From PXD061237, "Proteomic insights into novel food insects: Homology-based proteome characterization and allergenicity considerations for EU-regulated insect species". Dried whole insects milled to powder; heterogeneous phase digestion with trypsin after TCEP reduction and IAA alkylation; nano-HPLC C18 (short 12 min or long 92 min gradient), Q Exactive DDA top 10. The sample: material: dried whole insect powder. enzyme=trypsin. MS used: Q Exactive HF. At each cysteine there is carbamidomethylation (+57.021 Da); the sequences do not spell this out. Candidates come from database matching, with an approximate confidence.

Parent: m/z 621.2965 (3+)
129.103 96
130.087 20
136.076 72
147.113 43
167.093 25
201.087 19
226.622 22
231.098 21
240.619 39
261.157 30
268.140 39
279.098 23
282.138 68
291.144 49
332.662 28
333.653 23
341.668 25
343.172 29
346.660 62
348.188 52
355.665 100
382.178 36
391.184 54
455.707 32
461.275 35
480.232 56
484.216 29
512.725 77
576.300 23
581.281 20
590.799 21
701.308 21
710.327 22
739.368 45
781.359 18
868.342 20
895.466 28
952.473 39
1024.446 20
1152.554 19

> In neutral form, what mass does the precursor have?
1860.868 Da, where the mass equals 3 times (m/z − 1.00728).

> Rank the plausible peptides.
RGEHTEAEGGVYDISNK
Confidence in the match: 99%
Alternatives: nothing close

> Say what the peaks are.
| m/z | ion |
|---|---|
| 147.113 | y1 |
| 261.157 | y2 |
| 348.188 | y3 |
| 461.275 | y4 |
| 576.300 | y5 |
| 739.368 | y6 |
| 952.473 | y9 |
| 1152.554 | y11 |
| 343.172 | b3 |
| 480.232 | b4 |
| 240.619 | b4++ |
| 581.281 | b5 |
| 291.144 | b5++ |
| 710.327 | b6 |
| 355.665 | b6++ |
| 781.359 | b7 |
| 391.184 | b7++ |
| 455.707 | b8++ |
| 484.216 | b9++ |
| 1024.446 | b10 |
| 512.725 | b10++ |
| 701.308 | b13++ |
| 129.103 | y1-H2O |
| 130.087 | y1-NH3 |
| 282.138 | b5-H2O++ |
| 346.660 | b6-H2O++ |
| 382.178 | b7-H2O++ |
| 201.087 | internal EA |
| 231.098 | internal TE |
| 279.098 | internal YD |
| 136.076 | imm Y |

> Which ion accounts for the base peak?
m/z 355.665, ion b6++, the first 6 residues (RGEHTE), charge 2+.

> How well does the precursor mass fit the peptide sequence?
The expected m/z is 621.2940, making the error +4.0 ppm.

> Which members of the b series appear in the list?
b3, b4, b5, b6, b7, b8, b9, b10 and b13.